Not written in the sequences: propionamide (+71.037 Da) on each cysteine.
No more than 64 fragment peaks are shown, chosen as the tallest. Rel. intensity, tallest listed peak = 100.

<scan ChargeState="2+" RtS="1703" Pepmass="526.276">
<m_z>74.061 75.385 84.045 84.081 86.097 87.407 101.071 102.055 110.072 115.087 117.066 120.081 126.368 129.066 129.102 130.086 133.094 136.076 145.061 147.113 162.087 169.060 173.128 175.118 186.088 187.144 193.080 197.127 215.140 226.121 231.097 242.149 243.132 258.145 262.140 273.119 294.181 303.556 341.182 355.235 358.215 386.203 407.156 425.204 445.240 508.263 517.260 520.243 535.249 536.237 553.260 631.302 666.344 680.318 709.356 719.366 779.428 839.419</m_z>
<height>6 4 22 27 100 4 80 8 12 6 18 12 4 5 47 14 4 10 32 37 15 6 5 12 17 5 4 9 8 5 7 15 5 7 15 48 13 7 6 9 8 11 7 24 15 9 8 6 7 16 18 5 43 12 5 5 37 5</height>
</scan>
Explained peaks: 147.113 (y1); 262.140 (y2); 425.204 (y3); 553.260 (y4); 666.344 (y5); 779.428 (y6); 145.061 (b2); 273.119 (b3); 386.203 (b4); 129.102 (y1-H2O); 130.086 (y1-NH3); 535.249 (y4-H2O); 536.237 (y4-NH3); 445.240 (y7-H2O++); 117.066 (a2); 186.088 (internal-GQ); 242.149 (internal-QI); 355.235 (internal-QII); 407.156 (internal-QYD); 520.243 (internal-IQYD); 84.045 (Q-NH3 immonium); 84.081 (K-NH3 immonium); 86.097 (L/I immonium); 101.071 (Q immonium); 136.076 (Y immonium)
Proposed sequence: SGQIIQYDK
Confidence: 99%
Mods: none; Formula: C46H74N12O16; Intensity explained: 74%; Cleavages seen: 7 of 8; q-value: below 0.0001; From protein: Probable E3 ubiquitin-protein ligase HERC4 (HERC4, A0A3Q1LS42); Observed mass: 1050.537 Da

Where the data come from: The sample derives from Bos taurus. The sample: strain: German Holstein; material: kidney cortex and medulla; medium: total mixed ration, 15% crude protein. The peptides result from digestion with trypsin. Note that the instrument was Q Exactive HF.